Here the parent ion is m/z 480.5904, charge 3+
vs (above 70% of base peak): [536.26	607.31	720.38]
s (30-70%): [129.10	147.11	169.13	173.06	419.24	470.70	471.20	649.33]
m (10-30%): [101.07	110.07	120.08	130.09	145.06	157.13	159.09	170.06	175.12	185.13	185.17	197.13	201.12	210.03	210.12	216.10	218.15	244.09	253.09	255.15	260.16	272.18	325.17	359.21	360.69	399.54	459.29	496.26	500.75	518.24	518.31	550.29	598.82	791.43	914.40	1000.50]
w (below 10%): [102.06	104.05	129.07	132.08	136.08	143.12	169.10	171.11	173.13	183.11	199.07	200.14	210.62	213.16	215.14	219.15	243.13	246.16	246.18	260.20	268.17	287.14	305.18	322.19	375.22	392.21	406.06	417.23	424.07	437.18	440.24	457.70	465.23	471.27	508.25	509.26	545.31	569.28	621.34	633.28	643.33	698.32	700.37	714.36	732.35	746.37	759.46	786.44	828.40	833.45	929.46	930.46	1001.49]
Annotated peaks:
720.38	b7
607.31	y7
129.10	y1-H2O
649.33	b6
147.11	y1
360.69	b7 2+
253.09	b2
110.07	Imm-H
791.43	y9
518.24	b5-H2O
325.17	b6 2+
130.09	y1-NH3
216.10	internal AGS
201.12	y2-NH3
218.15	y2
643.33	y14-NH3 2+
200.14	y2-H2O
392.21	y4
437.18	b4
305.18	y3
621.34	a6
417.23	b8 2+
833.45	b8
Possible identities:
* HDPSVIAIAGSSSAK, 99%
Monoisotopic mass: 1438.7416 Da
Error: +5.4 ppm
Intensity explained: 32%
Source protein: Nuclear pore complex protein Nup160 (Nup160, Q9Z0W3)
Protein's organism: Mus musculus
Neutral mass: 1438.749 Da
Probable co-eluting peptide: DGAPVATNAFHSPR [z=3] - b2 173.06, y1 175.12, b3 244.09, y3 359.21, y4 496.26, y8 929.46, y9 1000.50

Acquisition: The sample under study is from Mus musculus. Protease used: trypsin. Instrument and fragmentation method: Q Exactive Plus, HCD.